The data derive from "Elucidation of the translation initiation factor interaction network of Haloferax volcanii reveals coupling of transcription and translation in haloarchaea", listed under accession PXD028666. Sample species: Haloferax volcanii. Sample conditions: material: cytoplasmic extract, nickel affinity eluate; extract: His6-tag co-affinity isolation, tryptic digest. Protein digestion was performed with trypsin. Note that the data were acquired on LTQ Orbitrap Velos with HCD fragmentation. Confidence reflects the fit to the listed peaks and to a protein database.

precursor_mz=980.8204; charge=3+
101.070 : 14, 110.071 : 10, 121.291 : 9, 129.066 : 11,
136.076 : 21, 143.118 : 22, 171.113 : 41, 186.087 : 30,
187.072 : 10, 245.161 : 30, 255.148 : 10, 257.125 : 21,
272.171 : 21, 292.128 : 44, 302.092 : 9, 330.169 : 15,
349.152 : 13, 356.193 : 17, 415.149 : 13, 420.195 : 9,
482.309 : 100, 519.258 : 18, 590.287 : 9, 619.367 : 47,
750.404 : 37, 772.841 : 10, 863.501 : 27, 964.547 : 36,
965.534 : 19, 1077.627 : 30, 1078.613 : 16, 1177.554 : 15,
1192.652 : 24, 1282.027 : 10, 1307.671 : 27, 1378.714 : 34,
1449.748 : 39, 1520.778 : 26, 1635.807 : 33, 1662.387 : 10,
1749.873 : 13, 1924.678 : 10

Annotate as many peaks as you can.
y2 +PR at 272.171; y4 +PL at 482.309; y5 +H at 619.367; y6 +M at 750.404; y7 +I at 863.501; y8 +T at 964.547; y9 +L at 1077.627; y10 +D at 1192.652; y11 +D at 1307.671; y12 +A at 1378.714; y13 +A at 1449.748; y14 +A at 1520.778; y15 +D at 1635.807; b2 +VA at 171.113; b4 +GQ at 356.193; b5 +Y at 519.258; y2-NH3 at 255.148; a2 at 143.118; internal AG at 129.066; internal GQ at 186.087; internal DA at 187.072; internal AGQ at 257.125; internal QY at 292.128; internal GQY at 349.152; imm(Q) at 101.070; imm(H) at 110.071; imm(Y) at 136.076

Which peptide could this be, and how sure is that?
VAGQYQIDSETLDAAADDLTIMHPLPR (confidence 99%)